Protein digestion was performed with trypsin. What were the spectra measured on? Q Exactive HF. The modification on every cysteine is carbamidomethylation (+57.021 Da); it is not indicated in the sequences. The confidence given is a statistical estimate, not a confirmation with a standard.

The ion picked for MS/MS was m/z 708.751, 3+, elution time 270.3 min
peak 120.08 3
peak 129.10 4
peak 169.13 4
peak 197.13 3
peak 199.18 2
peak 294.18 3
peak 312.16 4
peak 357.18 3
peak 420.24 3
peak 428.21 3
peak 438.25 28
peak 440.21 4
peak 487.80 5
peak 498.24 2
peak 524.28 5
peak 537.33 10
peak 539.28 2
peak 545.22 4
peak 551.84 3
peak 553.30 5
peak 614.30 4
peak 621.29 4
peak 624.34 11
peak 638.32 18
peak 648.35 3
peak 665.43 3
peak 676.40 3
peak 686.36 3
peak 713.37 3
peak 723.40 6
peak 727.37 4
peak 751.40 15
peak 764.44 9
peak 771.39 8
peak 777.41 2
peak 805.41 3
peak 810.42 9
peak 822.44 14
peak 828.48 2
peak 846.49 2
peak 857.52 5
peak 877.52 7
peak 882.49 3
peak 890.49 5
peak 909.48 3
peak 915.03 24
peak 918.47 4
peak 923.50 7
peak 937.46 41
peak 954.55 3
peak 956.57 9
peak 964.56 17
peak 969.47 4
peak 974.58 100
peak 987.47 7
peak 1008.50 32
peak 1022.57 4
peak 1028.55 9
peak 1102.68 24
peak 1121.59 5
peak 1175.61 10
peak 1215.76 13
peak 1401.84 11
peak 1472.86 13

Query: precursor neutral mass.
Take the m/z, subtract 1.00728, multiply what remains by 3, and you get 2123.231 Da.

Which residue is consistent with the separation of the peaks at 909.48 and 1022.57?
That is a gap of 113.09, so it matches leucine or isoleucine (L/I) (residue mass 113.08).

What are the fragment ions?
y4 438.25
y7 764.44
y8 877.52
y9 974.58
y9 2+ 487.80
y10 1102.68
y10 2+ 551.84
y11 1215.76
y12 1401.84
y13 1472.86
y16 2+ 857.52
y17 2+ 915.03
y18 2+ 964.56
b2 197.13
b6 539.28
b8 723.40
b9 909.48
b10 1022.57
y1-H2O 129.10
y4-H2O 420.24
y6-NH3 648.35
a2 169.13
internal-PVD 312.16
internal-DGAL 357.18
internal-PVDGAL 553.30

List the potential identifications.
VPVDGALAWLKPLVQVPGHK (almost certain)

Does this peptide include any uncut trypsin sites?
No.

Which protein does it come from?
Immune mapped protein 2 N-terminal domain-containing protein (BN1205_078940, B6KAN6, Toxoplasma gondii), residues 132 to 151.

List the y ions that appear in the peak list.
y4, y7, y8, y9, y10, y11, y12, y13, y16, y17 and y18.